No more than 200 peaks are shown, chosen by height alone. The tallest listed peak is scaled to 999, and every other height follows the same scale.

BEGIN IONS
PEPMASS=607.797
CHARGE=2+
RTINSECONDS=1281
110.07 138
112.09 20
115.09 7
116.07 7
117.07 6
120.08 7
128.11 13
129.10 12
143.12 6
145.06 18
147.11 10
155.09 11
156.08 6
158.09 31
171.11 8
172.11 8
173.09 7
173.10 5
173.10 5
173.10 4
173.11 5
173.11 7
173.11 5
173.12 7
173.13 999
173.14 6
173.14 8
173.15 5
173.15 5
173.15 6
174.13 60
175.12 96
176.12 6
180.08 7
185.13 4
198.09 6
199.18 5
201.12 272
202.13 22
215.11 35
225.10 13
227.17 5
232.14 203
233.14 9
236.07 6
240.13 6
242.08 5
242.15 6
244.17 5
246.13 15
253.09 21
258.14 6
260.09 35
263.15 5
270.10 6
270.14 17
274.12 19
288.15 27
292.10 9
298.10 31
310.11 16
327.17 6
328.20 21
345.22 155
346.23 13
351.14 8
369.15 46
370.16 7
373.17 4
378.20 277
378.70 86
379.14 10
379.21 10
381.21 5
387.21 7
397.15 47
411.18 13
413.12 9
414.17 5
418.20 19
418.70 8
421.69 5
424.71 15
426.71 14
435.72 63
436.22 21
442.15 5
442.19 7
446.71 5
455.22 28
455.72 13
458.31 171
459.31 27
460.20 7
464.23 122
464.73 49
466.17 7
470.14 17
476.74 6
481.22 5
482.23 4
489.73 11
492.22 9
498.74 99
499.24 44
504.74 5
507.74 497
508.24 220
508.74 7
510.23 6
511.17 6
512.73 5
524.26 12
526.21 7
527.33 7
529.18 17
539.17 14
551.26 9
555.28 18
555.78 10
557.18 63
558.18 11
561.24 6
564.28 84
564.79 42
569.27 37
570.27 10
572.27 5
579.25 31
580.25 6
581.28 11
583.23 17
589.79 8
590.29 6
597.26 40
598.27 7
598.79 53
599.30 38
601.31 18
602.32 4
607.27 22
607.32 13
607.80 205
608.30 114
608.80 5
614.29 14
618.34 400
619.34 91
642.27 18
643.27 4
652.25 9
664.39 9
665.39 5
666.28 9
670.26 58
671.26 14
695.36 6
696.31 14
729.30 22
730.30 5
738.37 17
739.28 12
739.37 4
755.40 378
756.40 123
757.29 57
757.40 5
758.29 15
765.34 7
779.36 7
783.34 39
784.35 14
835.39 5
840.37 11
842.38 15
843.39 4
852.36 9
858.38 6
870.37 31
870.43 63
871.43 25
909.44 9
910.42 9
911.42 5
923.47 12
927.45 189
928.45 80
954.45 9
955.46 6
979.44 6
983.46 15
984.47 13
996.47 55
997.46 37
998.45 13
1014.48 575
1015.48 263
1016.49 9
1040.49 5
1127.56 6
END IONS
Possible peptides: {"SLSGDHC(cam)IIGR": "99%"}
Modified residues: carbamidomethylation on C7
Backbone bonds with an ion: 10 of 10
Source protein: Superoxide dismutase [Cu-Zn] (SOD1, P00441)
Organism: Homo sapiens
Precursor neutral mass: 1213.579 Da
Order not shown by the fragments: none
Interpreted peaks: 173.13: a2, 1014.48: y9, 507.74: y9 2+, 618.34: y5, 755.40: y6, 378.20: y6 2+, 201.12: b2, 1015.48: y9 iso1, 508.24: y9 2+ iso1, 607.80: precursor 2+, 232.14: y2, 927.45: y8, 458.31: y4, 345.22: y3, 110.07: immonium H, 756.40: y6 iso1, 464.23: y8 2+, 608.30: precursor 2+ iso1, 498.74: y9-H2O 2+, 175.12: y1, 619.34: y5 iso1, 378.70: y6 2+ iso1, 564.28: y10 2+, 928.45: y8 iso1, 870.43: y7, 435.72: y7 2+, 757.29: b7, 996.47: y9-H2O, 598.79: precursor-H2O 2+, 464.73: y8 2+ iso1, 397.15: internal-SGDH, 499.24: y9-H2O 2+ iso1, 564.79: y10 2+ iso1, 597.26: b6, 599.30: precursor-H2O 2+ iso1, 569.27: a6, 260.09: internal-SGD, 215.11: y2-NH3, 298.10: internal-HC(cam), 579.25: b6-H2O, 870.37: b8, 158.09: y1-NH3, 455.22: y8-H2O 2+, 288.15: b3, 459.31: y4 iso1, 871.43: y7 iso1, 729.30: a7, 202.13: b2 iso1, 328.20: y3-NH3, 253.09: internal-DH, 436.22: y7 2+ iso1, 112.09: immonium R-NH3, 274.12: internal-C(cam)I, 601.31: y5-NH3, 145.06: internal-SG, 555.28: y10-H2O 2+, 470.14: internal-GDHC(cam), 738.37: y6-NH3, 270.14: b3-H2O, 310.11: internal-GDH, 842.38: a8, 758.29: b7 iso1, 983.46: b9, 246.13: internal-C(cam)I-CO, 426.71: y7-H2O 2+, 225.10: internal-DH-CO, 984.47: b9 iso1, 346.23: y3 iso1, 411.18: internal-HC(cam)I, 455.72: y8-H2O 2+ iso1, 524.26: internal-HC(cam)II, 739.28: b7-H2O, 555.78: y10-H2O 2+ iso1, 379.21: y6 2+ iso2, 570.27: a6 iso1, 910.42: y8-NH3, 233.14: y2 iso1, 1016.49: y9 iso2, 909.44: y8-H2O, 852.36: b8-H2O, 413.12: internal-DHC(cam), 171.11: internal-IG, 598.27: b6 iso1, 460.20: b5, 387.21: internal-C(cam)II, 508.74: y9 2+ iso2, 526.21: internal-DHC(cam)I, 442.19: b5-H2O, 327.17: b4-H2O, 117.07: internal-SG-CO, 143.12: internal-IG-CO, 1127.56: y10, 270.10: internal-HC(cam)-CO, 240.13: internal-LSG-H2O, 176.12: y1 iso1, 580.25: b6-H2O iso1, 258.14: internal-LSG, 911.42: y8-NH3 iso1, 757.40: y6 iso2, 227.17: internal-II, 199.18: internal-II-CO, 1040.49: b10, 242.08: internal-SGD-H2O, 730.30: a7 iso1, 608.80: precursor 2+ iso2, 843.39: a8 iso1, 602.32: y5-NH3 iso1, 373.17: internal-LSGD, 739.37: y6-NH3 iso1

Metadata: The sample originates from Homo sapiens. The fragments were produced by HCD.